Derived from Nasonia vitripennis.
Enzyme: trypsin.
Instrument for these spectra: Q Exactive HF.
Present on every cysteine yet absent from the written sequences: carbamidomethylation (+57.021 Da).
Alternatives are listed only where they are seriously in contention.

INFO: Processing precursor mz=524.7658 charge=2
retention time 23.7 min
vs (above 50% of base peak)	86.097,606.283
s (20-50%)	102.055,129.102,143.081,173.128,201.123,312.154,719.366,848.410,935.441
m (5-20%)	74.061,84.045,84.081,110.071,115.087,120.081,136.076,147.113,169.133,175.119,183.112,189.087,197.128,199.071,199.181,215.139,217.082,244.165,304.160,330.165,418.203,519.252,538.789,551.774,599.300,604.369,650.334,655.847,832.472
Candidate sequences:
1) LSELSTNER, 99%
Calculated monoisotopic mass: 1047.5197 Da
Error: -2.5 ppm
Intensity explained: 66%
Bond coverage: 8 of 8
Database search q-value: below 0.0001
From protein: SAP domain-containing protein (100114158, A0A7M7G652)
Neutral mass: 1047.517 Da
What each peak is:
* 74.061 = T immonium
* 84.045 = E-H2O immonium
* 86.097 = L/I immonium
* 102.055 = E immonium
* 173.128 = a(2)
* 175.119 = y(1)
* 183.112 = b(2)-H2O
* 189.087 = internal-ST
* 199.071 = internal-SE-H2O
* 201.123 = b(2)
* 217.082 = internal-SE
* 304.160 = y(2)
* 312.154 = b(3)-H2O
* 330.165 = b(3)
* 418.203 = y(3)
* 519.252 = y(4)
* 606.283 = y(5)
* 719.366 = y(6)
* 848.410 = y(7)
* 935.441 = y(8)